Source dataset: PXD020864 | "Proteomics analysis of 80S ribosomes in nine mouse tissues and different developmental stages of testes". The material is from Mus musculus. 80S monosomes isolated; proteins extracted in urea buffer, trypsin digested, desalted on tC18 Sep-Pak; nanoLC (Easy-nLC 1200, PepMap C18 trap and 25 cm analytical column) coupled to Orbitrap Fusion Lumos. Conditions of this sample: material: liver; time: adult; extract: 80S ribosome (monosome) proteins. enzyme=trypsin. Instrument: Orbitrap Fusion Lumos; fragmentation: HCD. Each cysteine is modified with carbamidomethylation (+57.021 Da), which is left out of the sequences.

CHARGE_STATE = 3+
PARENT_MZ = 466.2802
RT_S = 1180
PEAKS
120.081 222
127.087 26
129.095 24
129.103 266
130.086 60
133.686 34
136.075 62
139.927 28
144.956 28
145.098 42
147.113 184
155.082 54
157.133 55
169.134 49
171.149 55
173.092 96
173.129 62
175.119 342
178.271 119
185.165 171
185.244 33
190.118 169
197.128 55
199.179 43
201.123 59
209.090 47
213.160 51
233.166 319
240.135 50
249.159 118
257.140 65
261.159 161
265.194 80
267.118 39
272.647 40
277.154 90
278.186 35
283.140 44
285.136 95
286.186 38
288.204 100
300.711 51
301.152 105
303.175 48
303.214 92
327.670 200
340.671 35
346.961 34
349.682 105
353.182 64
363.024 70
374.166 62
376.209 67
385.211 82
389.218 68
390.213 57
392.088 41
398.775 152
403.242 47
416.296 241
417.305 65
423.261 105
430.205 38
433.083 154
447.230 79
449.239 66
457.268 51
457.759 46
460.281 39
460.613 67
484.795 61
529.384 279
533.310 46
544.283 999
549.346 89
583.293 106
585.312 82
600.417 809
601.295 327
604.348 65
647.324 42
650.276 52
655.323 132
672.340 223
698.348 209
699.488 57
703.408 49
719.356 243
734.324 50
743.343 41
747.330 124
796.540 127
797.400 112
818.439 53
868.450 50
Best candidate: ATQKGDPVAILKR (almost certain)
Molecular formula: C61H109N19O18
Theoretical neutral mass: 1395.8198 Da
Precursor error: -0.7 ppm
Explained intensity: 35%
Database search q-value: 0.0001
Residues the ladder does not order: A1-T2, G5-D6
Fragment matches: y1 +R = 175.12, y2 +K = 303.21, y3 +L = 416.30, y4 +I = 529.38, y4^2 = 265.19, y5 +A = 600.42, y5^2 = 300.71, y6 +V = 699.49, y7 +P = 796.54, y7^2 = 398.78, y9^2 +GD = 484.80, b2 +AT = 173.09, b3 +Q = 301.15, b6 +KGD = 601.30, b7 +P = 698.35, b7^2 = 349.68, b9 +VA = 868.45, y2-17 = 286.19, b2-18 = 155.08, b3-18 = 283.14, b6-18 = 583.29, b7-18^2 = 340.67, b8-18^2 = 390.21, a2 = 145.10, parent-18^3 = 460.28, parent-17^3 = 460.61
Probably co-isolated: FLQPGSQR [z=2] - b2 = 261.16, y2 = 303.18, b3 = 389.22, y4 = 447.23, y5 = 544.28, y6 = 672.34